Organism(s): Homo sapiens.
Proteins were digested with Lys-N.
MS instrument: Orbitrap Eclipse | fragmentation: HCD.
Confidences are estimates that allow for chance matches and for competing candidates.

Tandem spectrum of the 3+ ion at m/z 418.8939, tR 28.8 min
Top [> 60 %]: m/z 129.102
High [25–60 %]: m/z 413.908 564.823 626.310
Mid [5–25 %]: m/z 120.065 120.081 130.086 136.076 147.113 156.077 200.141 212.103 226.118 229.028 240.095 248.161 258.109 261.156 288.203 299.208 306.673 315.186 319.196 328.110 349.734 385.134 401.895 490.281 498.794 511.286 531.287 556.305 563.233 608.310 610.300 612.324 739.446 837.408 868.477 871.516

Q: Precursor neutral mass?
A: In daltons, 1253.660, from (m/z − 1.00728) × 3.

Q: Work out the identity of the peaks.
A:
- y1 +T, 120.065
- y2 +K, 248.161
- y3 +A, 319.196
- y6^2+ +PNV, 315.186
- b3 +KLG, 299.208
- b5 +PD, 511.286
- b6 +D, 626.310
- b8 +PN, 837.408
- y6-17, 612.324
- y6-17^2+, 306.673
- b6-18, 608.310
- GPDD internal, 385.134

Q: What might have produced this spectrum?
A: KLGPDDPNVAKT
Confidence: 99%

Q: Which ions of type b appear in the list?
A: b3, b5, b6 and b8.

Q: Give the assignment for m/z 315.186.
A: The ion observed at m/z 315.186 is y6^2+. It represents the last 6 residues (PNVAKT), charge 2+.